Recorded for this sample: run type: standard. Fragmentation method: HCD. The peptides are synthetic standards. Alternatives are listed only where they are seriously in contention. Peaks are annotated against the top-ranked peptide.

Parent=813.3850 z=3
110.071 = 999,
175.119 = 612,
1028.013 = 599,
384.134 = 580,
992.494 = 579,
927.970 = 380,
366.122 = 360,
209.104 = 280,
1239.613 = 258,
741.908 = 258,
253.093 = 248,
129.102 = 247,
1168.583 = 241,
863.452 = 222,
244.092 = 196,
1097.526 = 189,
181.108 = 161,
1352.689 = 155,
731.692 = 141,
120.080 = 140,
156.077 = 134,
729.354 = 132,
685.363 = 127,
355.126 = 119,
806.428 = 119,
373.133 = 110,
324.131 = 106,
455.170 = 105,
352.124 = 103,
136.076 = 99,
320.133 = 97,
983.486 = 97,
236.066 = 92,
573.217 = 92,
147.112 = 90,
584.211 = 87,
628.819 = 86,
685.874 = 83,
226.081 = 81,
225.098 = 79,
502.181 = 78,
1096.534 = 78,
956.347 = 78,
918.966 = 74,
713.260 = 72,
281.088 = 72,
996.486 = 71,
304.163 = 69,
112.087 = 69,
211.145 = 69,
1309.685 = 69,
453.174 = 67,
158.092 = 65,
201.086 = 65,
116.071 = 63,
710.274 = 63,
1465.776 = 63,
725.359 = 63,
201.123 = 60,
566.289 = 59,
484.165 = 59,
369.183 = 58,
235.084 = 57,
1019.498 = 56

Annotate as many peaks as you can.
y_1 175.119
y_2 304.163
y_4 566.289
y_5 729.354
y_10(2+) 628.819
y_11(2+) 685.363
y_12(2+) 741.908
y_13(2+) 806.428
y_14(2+) 863.452
y_15(2+) 927.970
y_16(2+) 992.494
y_17(2+) 1028.013
y_18(2+) 1096.534
b_3 384.134
b_4 455.170
b_5 584.211
b_6 713.260
b_8 956.347
y_1-NH3 158.092
y_7-NH3 996.486
y_8-NH3 1097.526
y_9-NH3 1168.583
y_10-NH3 1239.613
y_11-NH3 1352.689
y_12-NH3 1465.776
y_15-H2O(2+) 918.966
y_16-H2O(2+) 983.486
y_17-NH3(2+) 1019.498
b_3-H2O 366.122
int(HA-CO) 181.108
int(AE) 201.086
int(HA) 209.104
int(DH-CO) 225.098
int(EN-H2O) 226.081
int(EN) 244.092
int(DH) 253.093
int(DHA) 324.131
int(EEN-H2O) 355.126
int(EEN) 373.133
int(DHAE) 453.174
int(EENE) 502.181
imm. H 110.071
imm. R-NH3 112.087
imm. Y 136.076

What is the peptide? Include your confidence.
MDHAEENEILAATQRYYVER, probability 99%